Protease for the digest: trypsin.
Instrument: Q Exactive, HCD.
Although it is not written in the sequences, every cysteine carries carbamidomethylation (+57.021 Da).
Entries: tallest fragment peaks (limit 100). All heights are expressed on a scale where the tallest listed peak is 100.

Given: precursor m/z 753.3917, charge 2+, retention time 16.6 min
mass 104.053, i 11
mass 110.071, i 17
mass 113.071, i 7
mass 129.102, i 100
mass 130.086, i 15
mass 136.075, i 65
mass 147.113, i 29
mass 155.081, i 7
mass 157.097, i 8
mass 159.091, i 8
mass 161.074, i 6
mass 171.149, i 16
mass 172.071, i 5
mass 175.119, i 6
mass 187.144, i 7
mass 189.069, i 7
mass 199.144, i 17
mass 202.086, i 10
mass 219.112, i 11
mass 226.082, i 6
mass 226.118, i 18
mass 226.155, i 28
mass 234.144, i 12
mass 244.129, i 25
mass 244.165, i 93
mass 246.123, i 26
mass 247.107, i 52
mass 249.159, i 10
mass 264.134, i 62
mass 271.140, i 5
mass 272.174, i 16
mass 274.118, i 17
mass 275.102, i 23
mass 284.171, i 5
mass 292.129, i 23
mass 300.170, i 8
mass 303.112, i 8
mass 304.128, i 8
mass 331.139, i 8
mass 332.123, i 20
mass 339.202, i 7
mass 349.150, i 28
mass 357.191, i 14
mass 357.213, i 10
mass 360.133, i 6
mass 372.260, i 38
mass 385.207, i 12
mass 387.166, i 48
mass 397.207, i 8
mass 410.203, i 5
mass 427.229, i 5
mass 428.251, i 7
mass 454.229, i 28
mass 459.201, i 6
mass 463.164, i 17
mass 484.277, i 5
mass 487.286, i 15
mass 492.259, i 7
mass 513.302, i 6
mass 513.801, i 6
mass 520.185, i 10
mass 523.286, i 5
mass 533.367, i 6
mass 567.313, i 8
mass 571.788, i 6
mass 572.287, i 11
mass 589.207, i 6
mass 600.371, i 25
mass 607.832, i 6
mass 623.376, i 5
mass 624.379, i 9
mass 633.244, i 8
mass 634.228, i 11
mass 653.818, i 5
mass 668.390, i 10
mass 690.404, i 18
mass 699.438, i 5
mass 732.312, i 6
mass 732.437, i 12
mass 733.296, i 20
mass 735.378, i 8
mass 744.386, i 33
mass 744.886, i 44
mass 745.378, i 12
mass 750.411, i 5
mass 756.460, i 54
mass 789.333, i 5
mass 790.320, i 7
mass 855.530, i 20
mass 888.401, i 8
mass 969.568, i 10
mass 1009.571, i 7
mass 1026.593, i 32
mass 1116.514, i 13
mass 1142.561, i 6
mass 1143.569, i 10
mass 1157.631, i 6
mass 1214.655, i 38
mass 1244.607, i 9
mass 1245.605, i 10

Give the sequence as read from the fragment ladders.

The precursor, m/z 753.3917 with charge state 2+, has neutral mass 1504.769 Da.

The y ladder begins at 19.018 (water plus a proton) and is read from the C-terminus:
y1 147.113: +128.095 = K
y2 244.165: +97.052 = P
y3 372.260: +128.095 = K
y4 487.286: +115.026 = D
y5 600.371: +113.085 = L/I
y6 699.438: +99.067 = V
y7 756.460: +57.022 = G
y8 855.530: +99.070 = V
y9 969.568: +114.038 = N
y10 1026.593: +57.025 = G
y11 1157.631: +131.038 = M
y12 1214.655: +57.024 = G
MH+ minus the last y ion: 291.12 = a gap, perhaps Q + Y

b ions in order from the N-terminus, measured from a proton (1.007):
b2 292.129: +291.122 = a gap, perhaps Q + Y
b3 349.150: +57.021 = G

That gives <gap 291.122>GMGNVGVLDKPK; these steps do not settle the rest. Read L as L or I.

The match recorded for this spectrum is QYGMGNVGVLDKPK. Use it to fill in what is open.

QY weighs 291.122, for the gap of 291.122.
Peptide mass: 1504.771 Da (calculated).

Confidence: 99%
Peak identities:
  147.113 y1
  244.165 y2
  372.260 y3
  487.286 y4
  600.371 y5
  699.438 y6
  756.460 y7
  855.530 y8
  969.568 y9
  1026.593 y10
  513.801 y10++
  1157.631 y11
  1214.655 y12
  607.832 y12++
  292.129 b2
  349.150 b3
  129.102 y1-H2O
  130.086 y1-NH3
  226.155 y2-H2O
  1009.571 y10-NH3
  274.118 b2-H2O
  275.102 b2-NH3
  331.139 b3-H2O
  332.123 b3-NH3
  463.164 b4-NH3
  520.185 b5-NH3
  633.244 b6-H2O
  634.228 b6-NH3
  732.312 b7-H2O
  733.296 b7-NH3
  789.333 b8-H2O
  790.320 b8-NH3
  888.401 b9-H2O
  1116.514 b11-H2O
  1244.607 b12-H2O
  264.134 a2
  744.386 precursor-H2O++
  744.886 precursor-NH3++
  157.097 VG internal
  161.074 GM-CO internal
  172.071 GN internal
  189.069 GM internal
  244.129 DK internal
  271.140 GNV internal
  303.112 MGN internal
  357.213 LDK internal
  360.133 GMGN internal
  385.207 GVLD internal
  104.053 imm. M
  136.075 imm. Y
  1245.605 b12-H2O isotope